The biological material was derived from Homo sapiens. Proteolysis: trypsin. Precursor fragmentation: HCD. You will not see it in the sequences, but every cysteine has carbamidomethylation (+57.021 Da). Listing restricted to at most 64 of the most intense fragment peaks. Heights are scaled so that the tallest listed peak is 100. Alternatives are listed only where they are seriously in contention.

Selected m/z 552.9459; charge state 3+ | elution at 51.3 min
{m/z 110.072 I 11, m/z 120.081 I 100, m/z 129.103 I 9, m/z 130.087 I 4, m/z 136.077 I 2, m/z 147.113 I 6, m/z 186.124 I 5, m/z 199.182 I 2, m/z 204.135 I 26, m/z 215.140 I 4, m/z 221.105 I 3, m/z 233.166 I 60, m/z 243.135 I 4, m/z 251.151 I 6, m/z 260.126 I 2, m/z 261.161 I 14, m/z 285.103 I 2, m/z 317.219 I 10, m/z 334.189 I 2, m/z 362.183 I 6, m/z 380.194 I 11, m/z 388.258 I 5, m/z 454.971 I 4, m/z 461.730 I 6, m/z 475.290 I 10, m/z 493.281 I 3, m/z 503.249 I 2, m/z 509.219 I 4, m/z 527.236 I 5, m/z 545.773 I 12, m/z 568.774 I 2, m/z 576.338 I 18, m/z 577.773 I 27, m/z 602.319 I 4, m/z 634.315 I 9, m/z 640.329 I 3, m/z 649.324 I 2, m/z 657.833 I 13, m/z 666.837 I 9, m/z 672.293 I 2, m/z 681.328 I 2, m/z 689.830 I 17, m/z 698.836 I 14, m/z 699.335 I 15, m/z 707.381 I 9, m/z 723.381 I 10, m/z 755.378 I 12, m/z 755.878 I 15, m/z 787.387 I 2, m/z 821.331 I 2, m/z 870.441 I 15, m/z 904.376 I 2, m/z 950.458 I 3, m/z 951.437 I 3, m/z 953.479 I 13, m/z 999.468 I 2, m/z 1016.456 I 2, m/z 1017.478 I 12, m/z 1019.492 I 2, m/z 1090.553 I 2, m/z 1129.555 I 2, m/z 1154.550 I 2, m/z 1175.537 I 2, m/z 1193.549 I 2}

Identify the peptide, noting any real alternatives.
FLELHM(ox)YMTSALGK
Match probability: 99%
Could also be: none in contention

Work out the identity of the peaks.
110.07 [Imm-H]; 120.08 [Imm-F]; 129.10 [y1-H2O]; 130.09 [y1-NH3]; 136.08 [Imm-Y]; 147.11 [y1]; 186.12 [y2-H2O]; 204.14 [y2]; 215.14 [internal-LE-CO]; 233.17 [a2]; 243.14 [internal-LE]; 251.15 [internal-LH]; 260.13 [internal-TSA]; 261.16 [b2]; 285.10 [internal-HM(ox)]; 317.22 [y3]; 362.18 [internal-ELH-H2O]; 380.19 [internal-ELH]; 388.26 [y4]; 475.29 [y5]; 493.28 [internal-LELH]; 545.77 [y10-CH4SO²⁺]; 576.34 [y6]; 577.77 [y10²⁺]; 602.32 [y11-CH4SO²⁺]; 634.32 [y11²⁺]; 666.84 [y12-CH4SO²⁺]; 689.83 [y12-H2O²⁺]; 698.84 [y12²⁺]; 699.34 [y12²⁺ isotope]; 707.38 [y7]; 723.38 [y13-CH4SO²⁺]; 755.38 [y13²⁺]; 755.88 [y13²⁺ isotope]; 787.39 [b6]; 870.44 [y8]; 953.48 [y9-CH4SO]; 999.47 [y9-H2O]; 1017.48 [y9]

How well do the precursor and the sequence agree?
By calculation the m/z is 552.9423, which means an error of +6.5 ppm.